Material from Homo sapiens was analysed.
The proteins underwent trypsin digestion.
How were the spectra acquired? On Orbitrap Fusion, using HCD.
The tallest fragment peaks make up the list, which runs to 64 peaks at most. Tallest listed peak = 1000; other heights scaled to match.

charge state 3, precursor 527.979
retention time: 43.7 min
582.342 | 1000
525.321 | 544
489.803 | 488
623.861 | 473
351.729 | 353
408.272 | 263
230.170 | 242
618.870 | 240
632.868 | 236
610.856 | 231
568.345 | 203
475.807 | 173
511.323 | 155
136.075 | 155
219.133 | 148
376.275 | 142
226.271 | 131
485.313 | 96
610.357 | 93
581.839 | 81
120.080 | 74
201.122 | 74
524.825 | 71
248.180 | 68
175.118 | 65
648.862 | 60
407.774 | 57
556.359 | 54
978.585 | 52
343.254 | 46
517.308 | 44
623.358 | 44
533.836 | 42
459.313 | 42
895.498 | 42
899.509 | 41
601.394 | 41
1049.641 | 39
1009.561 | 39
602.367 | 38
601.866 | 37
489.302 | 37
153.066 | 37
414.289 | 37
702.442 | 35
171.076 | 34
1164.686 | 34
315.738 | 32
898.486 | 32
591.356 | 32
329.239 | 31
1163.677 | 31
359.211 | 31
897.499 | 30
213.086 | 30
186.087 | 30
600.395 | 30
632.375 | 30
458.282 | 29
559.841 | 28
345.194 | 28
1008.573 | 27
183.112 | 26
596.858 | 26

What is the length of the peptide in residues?
Residue count: 10.

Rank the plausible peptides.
{"(+229.16)-K(+229.16)DLYANTVLS": "firm"}

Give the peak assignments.
219.133 -> y2, 351.729 -> b2++, 408.272 -> b3++, 489.803 -> b4++, 1049.641 -> b5, 525.321 -> b5++, 1163.677 -> b6, 582.342 -> b6++, 632.868 -> b7++, 201.122 -> y2-H2O, 623.861 -> b7-H2O++, 186.087 -> int AN, 136.075 -> immonium Y, 230.170 -> cleaved tag, 1164.686 -> b6 isotope